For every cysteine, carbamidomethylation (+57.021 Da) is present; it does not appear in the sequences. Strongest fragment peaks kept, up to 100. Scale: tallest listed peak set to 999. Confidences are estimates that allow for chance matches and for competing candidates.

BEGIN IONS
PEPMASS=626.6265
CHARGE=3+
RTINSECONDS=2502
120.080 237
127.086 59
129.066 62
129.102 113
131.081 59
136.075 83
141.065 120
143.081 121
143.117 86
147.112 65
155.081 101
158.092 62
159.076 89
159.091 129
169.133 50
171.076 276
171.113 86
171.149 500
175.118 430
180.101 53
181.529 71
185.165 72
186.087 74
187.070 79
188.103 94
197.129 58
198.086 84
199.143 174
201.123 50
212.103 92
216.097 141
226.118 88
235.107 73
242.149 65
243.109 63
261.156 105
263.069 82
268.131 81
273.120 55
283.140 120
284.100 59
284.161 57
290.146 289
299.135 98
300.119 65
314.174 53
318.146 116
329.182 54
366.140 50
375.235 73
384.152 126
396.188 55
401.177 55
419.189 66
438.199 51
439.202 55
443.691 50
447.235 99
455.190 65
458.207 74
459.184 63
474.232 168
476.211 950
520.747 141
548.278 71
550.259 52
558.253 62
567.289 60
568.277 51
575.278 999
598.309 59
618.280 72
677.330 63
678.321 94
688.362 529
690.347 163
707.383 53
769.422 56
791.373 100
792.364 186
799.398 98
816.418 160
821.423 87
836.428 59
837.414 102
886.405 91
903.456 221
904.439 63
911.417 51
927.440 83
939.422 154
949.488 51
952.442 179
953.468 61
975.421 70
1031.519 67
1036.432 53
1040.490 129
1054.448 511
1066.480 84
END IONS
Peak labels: a2 (131.081) | b2-H2O (141.065) | y1-NH3 (158.092) | b2 (159.076) | y1 (175.118) | int. GAS-H2O (198.086) | b3-H2O (212.103) | int. GAS (216.097) | int. AGN (243.109) | y2-NH3 (273.120) | y2 (290.146) | int. SQL (329.182) | b5-NH3 (384.152) | b5 (401.177) | y3 (419.189) | b6-NH3 (455.190) | y4-NH3 (459.184) | y4 (476.211) | y16+++ (550.259) | y5-NH3 (558.253) | b7-H2O (567.289) | b7-NH3 (568.277) | y5 (575.278) | y6 (688.362) | y7-NH3 (799.398) | y7 (816.418) | y8 (903.456) | b11-CH4SO (911.417) | b11 (975.421) | y10 (1031.519)
Candidates:
  GTAGNALM[+15.9949]DGASQLVGEN[+0.9840]R 0.99
Modifications: oxidation on M8 and deamidation on N18
Molecular formula: C74H124N24O31S
Calculated mass: 1876.8585 Da
Mass error: -0.4 ppm
Explained intensity: 42%
Bond coverage: 12 of 18
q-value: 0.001
From protein: Fibrinogen beta chain (Fgb, Q8K0E8)
Taxon: Mus musculus
Observed mass: 1876.858 Da
Order taken from the database: G1-T2, G4-N5, A6-D9, G10-A11

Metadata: This one is from Mus musculus. The study asks how loss of the microfibril protein MFAP-2 affects the extracellular matrix in fibrotic mouse liver. Livers from Mfap2 knockout mice and wild-type littermates, both given carbon tetrachloride (CCl4) for 8 weeks, were decellularized, and the insoluble matrisome of the scaffolds was compared by label-free proteomics. Experimental condition: material: liver extracellular matrix scaffold; genotype: wild type (Mfap2+/+ littermate); treatment: carbon tetrachloride (CCl4) injection; time: 8 weeks of CCl4; extract: decellularized insoluble matrix, in-solution digest. The peptides result from digestion with trypsin. The instrument was LTQ Orbitrap Elite, and the fragmentation method was HCD.